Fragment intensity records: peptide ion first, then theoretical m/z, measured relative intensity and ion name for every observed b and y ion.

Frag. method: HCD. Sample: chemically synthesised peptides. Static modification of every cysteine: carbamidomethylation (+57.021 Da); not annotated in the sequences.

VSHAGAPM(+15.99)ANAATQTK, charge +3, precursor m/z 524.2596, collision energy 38
{147.11, 0.50} "y1"
{310.66, 1.00} "b7^2"
{324.17, 0.39} "b3"
{384.18, 0.39} "b8^2"
{452.23, 0.27} "b5"
{477.27, 0.43} "y4"
{523.26, 0.97} "b6"
{548.30, 0.55} "y5"
{619.34, 0.36} "y6"
{733.38, 0.20} "y7"
{804.42, 0.26} "y8"

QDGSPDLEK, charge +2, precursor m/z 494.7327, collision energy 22
{147.11, 0.08} "y1"
{244.09, 0.11} "b2"
{276.16, 0.06} "y2"
{301.11, 0.01} "b3"
{301.16, 0.13} "y5^2"
{344.68, 0.03} "y6^2"
{373.19, 0.04} "y7^2"
{388.15, 0.03} "b4"
{389.24, 0.08} "y3"
{430.70, 0.01} "y8^2"
{504.27, 0.05} "y4"
{600.23, 0.01} "b6"
{601.32, 1.00} "y5"
{688.35, 0.04} "y6"
{713.31, 0.01} "b7"
{745.37, 0.21} "y7"
{842.35, 0.01} "b8"
{860.40, 0.07} "y8"

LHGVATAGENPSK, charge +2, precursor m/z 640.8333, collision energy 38
{147.11, 0.20} "y1"
{234.14, 0.09} "y2"
{251.15, 1.00} "b2"
{308.17, 0.39} "b3"
{331.20, 0.35} "y3"
{407.24, 0.09} "b4"
{445.24, 0.15} "y4"
{584.29, 0.33} "y12^2"
{631.30, 0.15} "y6"
{702.34, 0.15} "y7"
{803.39, 0.11} "y8"
{836.43, 0.08} "b9"
{874.43, 0.22} "y9"
{950.47, 0.07} "b10"
{973.49, 0.10} "y10"
{1030.52, 0.53} "y11"

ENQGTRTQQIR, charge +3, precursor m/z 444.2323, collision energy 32
{175.12, 0.41} "y1"
{288.20, 0.09} "y2"
{401.24, 0.17} "y6^2"
{416.26, 0.18} "y3"
{451.76, 0.32} "y7^2"
{480.27, 1.00} "y8^2"
{544.30, 0.60} "y9^2"
{601.32, 0.18} "y10^2"
{645.37, 0.10} "y5"

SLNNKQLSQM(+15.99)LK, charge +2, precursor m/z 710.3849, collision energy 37
{147.11, 0.84} "y1"
{201.12, 1.00} "b2"
{260.20, 0.64} "y2"
{315.17, 0.29} "b3"
{407.23, 0.45} "y3"
{429.21, 0.18} "b4"
{496.28, 0.09} "y8^2"
{535.29, 0.12} "y4"
{557.30, 0.20} "b5"
{622.32, 0.65} "y5"
{685.36, 0.51} "b6"
{735.41, 0.66} "y6"
{798.45, 0.19} "b7"
{863.47, 0.40} "y7"
{885.48, 0.15} "b8"
{991.56, 0.15} "y8"
{1105.60, 0.12} "y9"

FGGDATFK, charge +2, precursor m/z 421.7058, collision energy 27
{147.11, 0.04} "y1"
{205.10, 0.15} "b2"
{262.12, 0.02} "b3"
{294.18, 0.10} "y2"
{377.15, 0.02} "b4"
{395.23, 0.06} "y3"
{448.18, 0.01} "b5"
{466.27, 0.11} "y4"
{549.23, 0.02} "b6"
{581.29, 0.04} "y5"
{638.31, 0.31} "y6"
{695.34, 1.00} "y7"

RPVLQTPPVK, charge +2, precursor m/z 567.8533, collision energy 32
{147.11, 0.36} "y1"
{246.18, 0.02} "y2"
{254.16, 0.02} "b2"
{297.69, 0.05} "b5^2"
{343.23, 0.15} "y3"
{348.21, 0.22} "b6^2"
{353.23, 0.04} "b3"
{396.74, 0.17} "b7^2"
{440.29, 0.72} "y4"
{445.27, 0.09} "b8^2"
{466.31, 0.06} "b4"
{489.80, 0.02} "y9^2"
{494.80, 0.01} "b9^2"
{541.33, 0.06} "y5"
{594.37, 0.19} "b5"
{669.39, 0.01} "y6"
{695.42, 1.00} "b6"
{782.48, 0.03} "y7"
{792.47, 0.02} "b7"
{881.55, 0.01} "y8"
{889.53, 0.01} "b8"
{978.60, 0.10} "y9"
{988.59, 0.33} "b9"

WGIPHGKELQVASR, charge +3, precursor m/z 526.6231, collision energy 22
{175.12, 0.01} "y1"
{244.11, 0.25} "b2"
{262.15, 0.01} "y2"
{280.66, 0.01} "y5^2"
{333.19, 0.05} "y3"
{337.20, 0.01} "y6^2"
{357.19, 0.14} "b3"
{388.71, 0.01} "b7^2"
{432.26, 0.08} "y4"
{453.24, 0.01} "b8^2"
{454.24, 0.01} "b4"
{465.77, 0.01} "y8^2"
{494.28, 0.04} "y9^2"
{509.78, 0.05} "b9^2"
{560.32, 0.06} "y5"
{562.81, 0.06} "y10^2"
{573.81, 0.06} "b10^2"
{591.30, 0.01} "b5"
{611.34, 1.00} "y11^2"
{623.34, 0.03} "b11^2"
{648.33, 0.01} "b6"
{658.86, 0.01} "b12^2"
{667.88, 0.04} "y12^2"
{673.40, 0.01} "y6"
{696.39, 0.15} "y13^2"
{702.38, 0.01} "b13^2"
{802.44, 0.01} "y7"
{905.46, 0.01} "b8"
{987.56, 0.01} "y9"
{1018.55, 0.01} "b9"

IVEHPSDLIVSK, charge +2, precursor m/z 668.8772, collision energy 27
{147.11, 0.10} "y1"
{213.16, 0.21} "b2"
{234.14, 0.44} "y2"
{333.21, 0.20} "y3"
{342.20, 0.07} "b3"
{429.75, 0.03} "y8^2"
{446.23, 0.03} "b8^2"
{446.30, 0.04} "y4"
{479.26, 0.47} "b4"
{498.28, 0.49} "y9^2"
{502.77, 0.03} "b9^2"
{552.31, 0.01} "b10^2"
{559.38, 0.10} "y5"
{562.80, 0.45} "y10^2"
{576.31, 0.01} "b5"
{595.82, 0.01} "b11^2"
{612.34, 0.25} "y11^2"
{663.35, 0.02} "b6"
{674.41, 0.02} "y6"
{761.44, 0.06} "y7"
{778.37, 0.09} "b7"
{858.49, 1.00} "y8"
{891.46, 0.17} "b8"
{995.55, 0.14} "y9"
{1004.54, 0.24} "b9"
{1103.61, 0.20} "b10"
{1124.59, 0.15} "y10"
{1190.64, 0.04} "b11"
{1223.66, 0.01} "y11"